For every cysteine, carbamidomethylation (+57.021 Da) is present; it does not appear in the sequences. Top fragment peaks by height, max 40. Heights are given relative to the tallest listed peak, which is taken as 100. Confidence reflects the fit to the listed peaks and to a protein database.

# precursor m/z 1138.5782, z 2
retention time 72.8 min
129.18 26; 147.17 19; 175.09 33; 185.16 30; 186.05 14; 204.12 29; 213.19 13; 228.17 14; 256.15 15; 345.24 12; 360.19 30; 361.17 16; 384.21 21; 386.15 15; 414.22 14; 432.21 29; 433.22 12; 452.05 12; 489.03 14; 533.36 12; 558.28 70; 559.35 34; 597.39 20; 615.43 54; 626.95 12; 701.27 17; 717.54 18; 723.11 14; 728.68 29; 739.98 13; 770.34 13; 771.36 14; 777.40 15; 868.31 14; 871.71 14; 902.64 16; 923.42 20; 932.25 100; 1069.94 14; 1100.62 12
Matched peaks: 129.18 -> b2 or y1-H2O; 147.17 -> y1; 204.12 -> y2; 228.17 -> b3; 360.19 -> y4; 386.15 -> a5; 414.22 -> b5; 558.28 -> y6; 559.35 -> y6 isotope; 597.39 -> a7 or y7-H2O; 615.43 -> y7; 728.68 -> y8; 932.25 -> y18++
Candidate: AGVADPNRPTGSFMFLGPTGVGK (probable)
Error: -0.0 ppm | Intensity explained: 51% | Bond coverage: 8 of 22 | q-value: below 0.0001 | Species: Mycolicibacterium smegmatis | Neutral mass: 2275.142 Da | Order taken from the database: A1-V3, A4-D5, P6-F15, P18-T19, G20-V21

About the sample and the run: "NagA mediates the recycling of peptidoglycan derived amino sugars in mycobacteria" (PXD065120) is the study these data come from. Species sampled: Mycolicibacterium smegmatis. The sample: material: whole cells; medium: Middlebrook 7H9; time: mid-exponential phase (OD600 0.8); genotype: wild type. Enzyme: trypsin. The instrument used was Orbitrap Fusion. Expect fragment mass errors of up to 0.5 m/z.